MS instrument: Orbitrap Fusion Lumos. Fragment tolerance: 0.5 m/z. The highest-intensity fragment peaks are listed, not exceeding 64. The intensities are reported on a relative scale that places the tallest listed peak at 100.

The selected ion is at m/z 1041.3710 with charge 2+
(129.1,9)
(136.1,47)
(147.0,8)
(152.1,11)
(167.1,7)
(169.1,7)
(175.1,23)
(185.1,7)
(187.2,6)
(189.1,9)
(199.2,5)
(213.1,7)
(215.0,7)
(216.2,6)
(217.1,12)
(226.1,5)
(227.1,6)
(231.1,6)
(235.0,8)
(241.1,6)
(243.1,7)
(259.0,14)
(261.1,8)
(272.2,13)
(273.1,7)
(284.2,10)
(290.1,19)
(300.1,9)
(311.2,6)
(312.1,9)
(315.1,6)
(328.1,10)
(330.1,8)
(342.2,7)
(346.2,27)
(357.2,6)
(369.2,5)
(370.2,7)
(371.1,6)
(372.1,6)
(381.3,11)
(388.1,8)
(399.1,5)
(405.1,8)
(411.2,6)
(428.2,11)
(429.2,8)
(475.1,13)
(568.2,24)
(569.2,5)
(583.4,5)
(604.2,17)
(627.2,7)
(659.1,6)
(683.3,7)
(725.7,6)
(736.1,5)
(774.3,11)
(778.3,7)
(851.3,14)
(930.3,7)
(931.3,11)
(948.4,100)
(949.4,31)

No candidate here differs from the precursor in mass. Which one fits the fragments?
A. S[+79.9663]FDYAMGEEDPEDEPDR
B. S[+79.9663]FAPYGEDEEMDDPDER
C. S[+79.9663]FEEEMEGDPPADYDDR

Answer: C

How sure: 99%
Interpreted peaks:
948.4 y8
136.1 Y immonium
949.4 y8 13C
346.2 b3-H3PO4
568.2 y4
175.1 y1
290.1 y2
604.2 b5-H3PO4
851.3 y7
272.2 y2-H2O
475.1 b4-H3PO4
217.1 b2-H3PO4
931.3 y8-NH3
388.1 y3-NH3
405.1 y3
683.3 y5
930.3 y8-H2O
315.1 b2
569.2 y4 13C